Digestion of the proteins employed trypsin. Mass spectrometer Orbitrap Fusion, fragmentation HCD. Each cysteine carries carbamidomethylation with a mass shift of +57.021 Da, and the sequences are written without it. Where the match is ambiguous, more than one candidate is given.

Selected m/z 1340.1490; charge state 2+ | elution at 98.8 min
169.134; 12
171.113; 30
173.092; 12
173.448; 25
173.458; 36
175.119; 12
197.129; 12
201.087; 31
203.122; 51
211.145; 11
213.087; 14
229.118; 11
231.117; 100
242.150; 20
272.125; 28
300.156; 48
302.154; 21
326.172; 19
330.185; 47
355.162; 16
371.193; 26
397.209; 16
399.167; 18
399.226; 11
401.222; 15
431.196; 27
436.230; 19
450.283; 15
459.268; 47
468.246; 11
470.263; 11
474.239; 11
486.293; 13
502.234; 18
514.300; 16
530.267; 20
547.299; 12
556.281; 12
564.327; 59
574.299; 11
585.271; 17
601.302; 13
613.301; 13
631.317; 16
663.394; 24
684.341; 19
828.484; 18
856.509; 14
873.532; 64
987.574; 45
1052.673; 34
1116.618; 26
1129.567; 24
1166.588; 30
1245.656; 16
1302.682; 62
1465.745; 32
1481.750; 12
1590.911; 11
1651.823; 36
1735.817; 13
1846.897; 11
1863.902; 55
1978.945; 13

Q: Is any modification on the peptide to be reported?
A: No, there is none to report.

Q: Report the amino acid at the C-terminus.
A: The residue is lysine (K).

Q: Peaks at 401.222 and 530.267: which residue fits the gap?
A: Gap of 129.045 observed, consistent with residue mass 129.043 for glutamate (E).

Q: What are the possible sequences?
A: VMVAEATNPDWYGEENPLVNFRK
Confidence in the match: very strong, 99%

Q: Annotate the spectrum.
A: y3 (450.28), y4 (564.33), y5 (663.39), y7 (873.53), y8 (987.57), y9 (1116.62), y10 (1245.66), y11 (1302.68), y12 (1465.75), y13 (1651.82), y15 (1863.90), b2 (231.12), b3 (330.19), b4 (401.22), b5 (530.27), b6 (601.30), y4-NH3 (547.30), y7-NH3 (856.51), b7-H2O (684.34), a2 (203.12), VA internal (171.11), AT internal (173.09), AE internal (201.09), PL internal (211.15), PD internal (213.09), AEA internal (272.13), VAE internal (300.16), MVA internal (302.15), VAEA internal (371.19), PDW internal (399.17), MVAE internal (431.20)